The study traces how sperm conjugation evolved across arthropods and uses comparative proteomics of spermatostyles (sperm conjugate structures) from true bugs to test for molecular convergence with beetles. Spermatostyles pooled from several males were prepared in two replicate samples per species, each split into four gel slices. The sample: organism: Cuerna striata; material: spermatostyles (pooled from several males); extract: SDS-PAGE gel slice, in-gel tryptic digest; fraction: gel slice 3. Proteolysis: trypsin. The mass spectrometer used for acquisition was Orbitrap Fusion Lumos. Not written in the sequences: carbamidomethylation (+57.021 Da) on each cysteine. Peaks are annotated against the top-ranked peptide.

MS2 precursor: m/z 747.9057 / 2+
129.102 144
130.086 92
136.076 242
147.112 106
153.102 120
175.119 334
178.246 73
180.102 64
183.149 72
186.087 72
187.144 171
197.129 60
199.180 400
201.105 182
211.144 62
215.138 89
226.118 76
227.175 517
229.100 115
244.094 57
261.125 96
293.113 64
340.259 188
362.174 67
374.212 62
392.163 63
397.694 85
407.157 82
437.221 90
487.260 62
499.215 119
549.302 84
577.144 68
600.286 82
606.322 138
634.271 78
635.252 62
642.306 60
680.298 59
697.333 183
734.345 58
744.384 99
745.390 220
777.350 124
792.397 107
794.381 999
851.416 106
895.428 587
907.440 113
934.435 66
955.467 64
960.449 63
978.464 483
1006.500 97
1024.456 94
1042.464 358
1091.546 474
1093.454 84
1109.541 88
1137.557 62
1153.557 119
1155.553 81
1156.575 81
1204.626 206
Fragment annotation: [(175.119, "y1 +R"), (697.333, "y5"), (794.381, "y6 +P"), (397.694, "y6^2"), (895.428, "y7 +T"), (1042.464, "y8 +M(+15.99)"), (1155.553, "y9 +L"), (227.175, "b2 +LI"), (340.259, "b3 +I"), (680.298, "y5-17"), (777.350, "y6-17"), (978.464, "y8-64"), (1024.456, "y8-18"), (1091.546, "y9-64"), (1204.626, "y10-64"), (199.180, "a2"), (261.125, "internal LM(+15.99)"), (362.174, "internal LM(+15.99)T"), (374.212, "internal ILM(+15.99)"), (136.076, "Imm-Y")]
Hits: {"LIILM(+15.99)TPPYFDR": 0.99}
Chemical formula: C71H111N15O18S
Stretches of unproven order: P8-D11